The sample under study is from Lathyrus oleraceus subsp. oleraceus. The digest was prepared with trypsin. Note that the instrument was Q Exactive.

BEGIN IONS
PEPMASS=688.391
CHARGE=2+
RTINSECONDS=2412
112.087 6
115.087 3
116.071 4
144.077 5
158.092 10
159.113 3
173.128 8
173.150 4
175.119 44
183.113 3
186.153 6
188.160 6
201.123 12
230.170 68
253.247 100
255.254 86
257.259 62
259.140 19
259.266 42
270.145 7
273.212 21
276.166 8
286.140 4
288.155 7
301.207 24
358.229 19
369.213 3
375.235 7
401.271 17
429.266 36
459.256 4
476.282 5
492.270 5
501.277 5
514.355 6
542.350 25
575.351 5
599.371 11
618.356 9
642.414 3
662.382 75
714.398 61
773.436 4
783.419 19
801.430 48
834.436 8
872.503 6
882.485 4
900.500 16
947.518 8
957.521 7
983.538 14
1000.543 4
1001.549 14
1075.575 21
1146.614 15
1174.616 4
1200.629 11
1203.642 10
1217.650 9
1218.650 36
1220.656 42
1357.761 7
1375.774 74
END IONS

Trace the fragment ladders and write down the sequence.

The precursor sits at m/z 688.391 with charge 2+, so the neutral mass is 1374.767 Da.

y ions read from the C-terminal end; the starting point is water plus a proton (19.018):
y1 175.119: +156.101 = R
y2 276.166: +101.047 = T
y3 375.235: +99.069 = V
y4 476.282: +101.047 = T
y5 575.351: +99.069 = V
y6 662.382: +87.031 = S
y8 834.436: +172.054 = perhaps D + G (order unknown)
y9 947.518: +113.082 = L/I
y? 1075.575: +128.057 = perhaps Q, or A + G (order unknown)
Beyond the last y ion, up to the whole peptide (MH+): 300.20 = A with the terminal +229.16

b ions, from the N-terminus, starting at a proton (1.007):
b1 301.207: +300.200 = A with the terminal +229.16
b2 358.229: +57.022 = G
b3 429.266: +71.037 = A
b4 542.350: +113.084 = L/I
b5 599.371: +57.021 = G
b6 714.398: +115.027 = D
b7 801.430: +87.032 = S
b8 900.500: +99.070 = V
b9 1001.549: +101.049 = T
Step from the final b ion to the whole peptide (MH+ - H2O): 356.22 = a stretch that the mass alone does not identify

[+229.1629]-AGALGDSVTVTR is the matched peptide, and its calculated mass is 1374.767 Da. The mass differences alone cannot distinguish L from I.

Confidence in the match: 99%
Peak assignments:
ion	m/z
y6	662.382
precursor	1375.774
whole tag	230.170
b6	714.398
b7	801.430
y1	175.119
b3	429.266
b4	542.350
b1	301.207
a1	273.212
y11	1075.575
y2-17	259.140
b2	358.229
b7-18	783.419
a3	401.271
b8	900.500
b9-18	983.538
b9	1001.549
int VT	201.123
b5	599.371
y1-17	158.092
y8	834.436
y9	947.518
y2	276.166
int VT-28	173.128
int SVT-18	270.145
int SVT	288.155
y3	375.235
R-17 immonium	112.087
a4	514.355
a8	872.503
y5	575.351
y4	476.282
b8-18	882.485
a7	773.436
y4-17	459.256
int LGD	286.140
y10-18	1000.543
int VT-18	183.113